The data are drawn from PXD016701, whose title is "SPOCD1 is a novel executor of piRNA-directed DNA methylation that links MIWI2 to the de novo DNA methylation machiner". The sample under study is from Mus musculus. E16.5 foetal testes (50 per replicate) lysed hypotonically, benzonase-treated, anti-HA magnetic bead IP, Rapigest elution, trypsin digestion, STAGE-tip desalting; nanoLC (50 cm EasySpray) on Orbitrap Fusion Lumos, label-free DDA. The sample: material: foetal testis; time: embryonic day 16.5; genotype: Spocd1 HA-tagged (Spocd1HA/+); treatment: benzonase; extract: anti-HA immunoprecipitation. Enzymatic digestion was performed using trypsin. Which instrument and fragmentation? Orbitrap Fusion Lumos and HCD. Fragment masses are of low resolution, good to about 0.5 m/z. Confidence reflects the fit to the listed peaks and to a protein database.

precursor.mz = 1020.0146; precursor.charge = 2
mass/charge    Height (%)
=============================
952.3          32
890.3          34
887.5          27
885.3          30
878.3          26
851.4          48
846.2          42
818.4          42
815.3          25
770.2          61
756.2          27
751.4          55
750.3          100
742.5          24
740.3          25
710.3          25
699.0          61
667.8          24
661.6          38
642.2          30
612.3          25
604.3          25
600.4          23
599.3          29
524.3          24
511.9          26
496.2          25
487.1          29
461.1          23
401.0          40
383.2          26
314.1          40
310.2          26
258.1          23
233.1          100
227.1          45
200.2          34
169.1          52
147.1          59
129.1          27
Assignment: M[Oxidation]LPESSLLLSTTPETFEK, probability 99%
Modified residues: oxidation on M1 | Monoisotopic mass: 2038.0180 Da | Bonds covered: 7 of 17 | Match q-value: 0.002 | Observed mass: 2038.015 Da
Peak identities: 233.1 [a2] | 750.3 [y6] | 147.1 [y1] | 751.4 [y6 M+1] | 851.4 [y7] | 952.3 [y8] | 487.1 [b4] | 756.2 [b7-H2O] | 887.5 [b8] | 129.1 [y1-H2O] | 524.3 [y4] | 258.1 [y2-H2O]